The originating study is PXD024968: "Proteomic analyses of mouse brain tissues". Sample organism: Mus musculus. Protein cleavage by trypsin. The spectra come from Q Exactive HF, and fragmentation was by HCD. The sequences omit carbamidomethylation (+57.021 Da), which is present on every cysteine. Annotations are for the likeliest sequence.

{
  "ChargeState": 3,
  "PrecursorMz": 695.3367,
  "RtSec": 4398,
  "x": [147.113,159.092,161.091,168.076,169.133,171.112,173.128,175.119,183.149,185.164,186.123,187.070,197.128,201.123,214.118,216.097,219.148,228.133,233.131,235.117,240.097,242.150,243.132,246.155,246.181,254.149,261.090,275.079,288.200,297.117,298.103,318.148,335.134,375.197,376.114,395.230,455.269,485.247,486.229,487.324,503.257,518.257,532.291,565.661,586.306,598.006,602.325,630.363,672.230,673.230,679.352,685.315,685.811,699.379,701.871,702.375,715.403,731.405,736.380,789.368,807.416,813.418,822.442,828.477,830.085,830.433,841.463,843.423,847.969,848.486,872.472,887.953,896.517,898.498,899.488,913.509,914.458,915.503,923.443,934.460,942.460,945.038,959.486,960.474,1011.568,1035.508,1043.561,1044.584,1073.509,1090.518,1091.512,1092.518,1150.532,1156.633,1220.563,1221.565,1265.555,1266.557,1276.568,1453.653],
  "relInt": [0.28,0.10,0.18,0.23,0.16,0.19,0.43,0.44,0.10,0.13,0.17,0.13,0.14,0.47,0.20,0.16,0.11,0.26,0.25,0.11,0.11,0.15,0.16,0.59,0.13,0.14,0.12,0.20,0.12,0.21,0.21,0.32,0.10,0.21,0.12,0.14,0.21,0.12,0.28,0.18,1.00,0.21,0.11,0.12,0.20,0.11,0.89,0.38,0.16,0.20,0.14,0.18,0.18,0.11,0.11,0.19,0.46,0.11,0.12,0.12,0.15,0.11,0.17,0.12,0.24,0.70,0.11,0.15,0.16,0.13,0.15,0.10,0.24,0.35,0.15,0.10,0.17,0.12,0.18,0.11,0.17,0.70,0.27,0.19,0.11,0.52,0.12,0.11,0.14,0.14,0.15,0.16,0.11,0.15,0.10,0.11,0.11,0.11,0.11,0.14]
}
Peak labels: y1 = 147.113 | y3 = 395.230 | y4 = 532.291 | y5 = 679.352 | y6 = 807.416 | y8 = 1035.508 | y9 = 1150.532 | y10 = 1265.555 | y12 = 1453.653 | b2 = 171.112 | b3 = 318.148 | b5 = 518.257 | b9 = 934.460 | b3-CH4SO = 254.149 | y10 iso1 = 1266.557
Best hit: GLM[+15.9949]ISLSTDDPMQFHFTK 90%
Matched intensity: 13% | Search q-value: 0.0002 | From protein: AMP deaminase 1 (Ampd1, Q3V1D3) | Location: 639-656 | Neutral mass: 2082.988 Da